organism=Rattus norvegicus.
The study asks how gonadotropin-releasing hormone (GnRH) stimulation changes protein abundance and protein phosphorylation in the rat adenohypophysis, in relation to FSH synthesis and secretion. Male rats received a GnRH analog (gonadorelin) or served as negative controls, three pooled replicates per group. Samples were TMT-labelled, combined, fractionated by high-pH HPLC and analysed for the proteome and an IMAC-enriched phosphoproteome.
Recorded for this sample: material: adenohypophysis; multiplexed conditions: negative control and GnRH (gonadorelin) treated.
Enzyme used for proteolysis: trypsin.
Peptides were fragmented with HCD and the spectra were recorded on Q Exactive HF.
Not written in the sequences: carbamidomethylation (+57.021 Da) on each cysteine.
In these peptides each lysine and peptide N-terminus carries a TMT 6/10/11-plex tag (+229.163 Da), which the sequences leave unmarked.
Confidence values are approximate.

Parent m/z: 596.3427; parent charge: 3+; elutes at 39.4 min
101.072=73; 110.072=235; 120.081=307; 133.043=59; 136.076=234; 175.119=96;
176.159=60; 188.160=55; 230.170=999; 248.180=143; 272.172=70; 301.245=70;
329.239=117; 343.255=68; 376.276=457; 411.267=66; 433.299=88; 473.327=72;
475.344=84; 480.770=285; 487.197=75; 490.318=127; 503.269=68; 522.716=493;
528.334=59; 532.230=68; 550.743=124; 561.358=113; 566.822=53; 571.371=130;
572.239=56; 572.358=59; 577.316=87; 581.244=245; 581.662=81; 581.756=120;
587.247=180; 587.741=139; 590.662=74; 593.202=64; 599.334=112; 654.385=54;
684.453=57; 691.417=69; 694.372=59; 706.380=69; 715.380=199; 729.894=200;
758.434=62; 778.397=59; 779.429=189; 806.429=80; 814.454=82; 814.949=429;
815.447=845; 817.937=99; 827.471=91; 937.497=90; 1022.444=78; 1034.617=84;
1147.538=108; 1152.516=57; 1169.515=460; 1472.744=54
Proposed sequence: unidentified
Observed mass: 1786.006 Da